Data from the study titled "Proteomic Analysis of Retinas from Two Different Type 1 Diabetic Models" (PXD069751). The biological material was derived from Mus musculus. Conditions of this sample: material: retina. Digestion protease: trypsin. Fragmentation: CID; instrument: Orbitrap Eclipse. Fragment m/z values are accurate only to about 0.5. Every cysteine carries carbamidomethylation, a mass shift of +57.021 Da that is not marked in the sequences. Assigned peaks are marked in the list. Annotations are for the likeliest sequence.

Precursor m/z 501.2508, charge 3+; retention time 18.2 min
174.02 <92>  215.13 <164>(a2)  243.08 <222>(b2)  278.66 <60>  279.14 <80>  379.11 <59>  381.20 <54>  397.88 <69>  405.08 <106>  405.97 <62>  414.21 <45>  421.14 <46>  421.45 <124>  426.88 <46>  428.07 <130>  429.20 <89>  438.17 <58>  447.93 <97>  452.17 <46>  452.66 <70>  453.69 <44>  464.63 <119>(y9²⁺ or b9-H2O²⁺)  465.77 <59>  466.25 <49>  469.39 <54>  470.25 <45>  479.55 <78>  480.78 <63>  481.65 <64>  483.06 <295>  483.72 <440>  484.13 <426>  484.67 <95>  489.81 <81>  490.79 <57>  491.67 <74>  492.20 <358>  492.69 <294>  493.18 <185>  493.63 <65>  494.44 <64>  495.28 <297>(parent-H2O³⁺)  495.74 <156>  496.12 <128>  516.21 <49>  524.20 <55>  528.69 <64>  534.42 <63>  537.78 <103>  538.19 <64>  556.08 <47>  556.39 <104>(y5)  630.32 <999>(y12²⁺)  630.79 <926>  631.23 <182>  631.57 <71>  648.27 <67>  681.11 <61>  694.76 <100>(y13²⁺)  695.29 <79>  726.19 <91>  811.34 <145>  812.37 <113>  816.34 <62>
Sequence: LESEDGDSIPPSKK, 90%
PTMs: none
Calculated mass: 1500.7308 Da
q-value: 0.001
Protein: Phosducin (Pdc, Q9QW08)
Taxon: Mus musculus
Precursor neutral mass: 1500.731 Da